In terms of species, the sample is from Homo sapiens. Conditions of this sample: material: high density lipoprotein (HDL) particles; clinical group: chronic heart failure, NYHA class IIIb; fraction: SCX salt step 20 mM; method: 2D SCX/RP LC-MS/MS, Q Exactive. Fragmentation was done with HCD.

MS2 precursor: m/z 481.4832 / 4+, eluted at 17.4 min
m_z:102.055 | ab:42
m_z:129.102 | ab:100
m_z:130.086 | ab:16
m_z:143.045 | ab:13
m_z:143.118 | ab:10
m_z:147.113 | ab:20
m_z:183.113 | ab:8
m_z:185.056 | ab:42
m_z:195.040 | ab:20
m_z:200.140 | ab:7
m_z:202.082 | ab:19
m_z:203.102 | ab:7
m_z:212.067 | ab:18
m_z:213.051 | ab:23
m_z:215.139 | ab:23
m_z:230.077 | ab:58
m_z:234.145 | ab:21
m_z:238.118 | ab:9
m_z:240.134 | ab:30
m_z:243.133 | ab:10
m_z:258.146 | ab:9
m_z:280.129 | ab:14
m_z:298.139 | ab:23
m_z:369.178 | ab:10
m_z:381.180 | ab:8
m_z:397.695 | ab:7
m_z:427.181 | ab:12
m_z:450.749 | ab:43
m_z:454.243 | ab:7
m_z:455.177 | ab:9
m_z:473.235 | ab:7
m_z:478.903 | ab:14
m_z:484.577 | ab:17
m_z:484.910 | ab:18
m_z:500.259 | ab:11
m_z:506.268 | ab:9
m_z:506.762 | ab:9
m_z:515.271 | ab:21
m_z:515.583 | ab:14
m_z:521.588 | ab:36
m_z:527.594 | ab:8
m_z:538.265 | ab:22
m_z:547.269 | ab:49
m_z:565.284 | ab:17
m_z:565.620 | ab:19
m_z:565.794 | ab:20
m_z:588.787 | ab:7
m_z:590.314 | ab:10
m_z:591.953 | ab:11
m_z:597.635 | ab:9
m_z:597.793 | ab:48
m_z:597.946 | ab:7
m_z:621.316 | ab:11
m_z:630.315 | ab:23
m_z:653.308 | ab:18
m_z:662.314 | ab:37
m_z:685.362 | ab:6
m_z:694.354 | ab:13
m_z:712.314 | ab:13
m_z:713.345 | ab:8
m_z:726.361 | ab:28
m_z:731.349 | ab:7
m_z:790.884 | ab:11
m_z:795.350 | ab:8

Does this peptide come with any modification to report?
Yes. To report: oxidation on M14.

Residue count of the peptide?
16 residues.

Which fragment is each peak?
147.113 -> y1 | 234.145 -> y2 | 381.180 -> y3 | 397.695 -> y6++ | 547.269 -> y9++ | 597.793 -> y10++ | 662.314 -> y11++ | 726.361 -> y12++ | 484.577 -> y12+++ | 790.884 -> y13++ | 527.594 -> y13+++ | 565.284 -> y14+++ | 230.077 -> b2 | 129.102 -> y1-H2O | 130.086 -> y1-NH3 | 515.271 -> y9-CH4SO++ | 538.265 -> y9-H2O++ | 565.794 -> y10-CH4SO++ | 588.787 -> y10-H2O++ | 630.315 -> y11-CH4SO++ | 653.308 -> y11-H2O++ | 212.067 -> b2-H2O | 213.051 -> b2-NH3 | 455.177 -> b4-NH3 | 712.314 -> b6-NH3 | 202.082 -> a2 | 215.139 -> internal-LE-CO | 240.134 -> internal-EK-H2O | 243.133 -> internal-LE | 258.146 -> internal-EK | 102.055 -> immonium E | 484.910 -> y12+++ 13C | 565.620 -> y14+++ 13C

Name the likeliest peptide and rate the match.
DNLEKETEGLRQEM(+15.99)SK
Probability: 99%
Alternative assignments: none close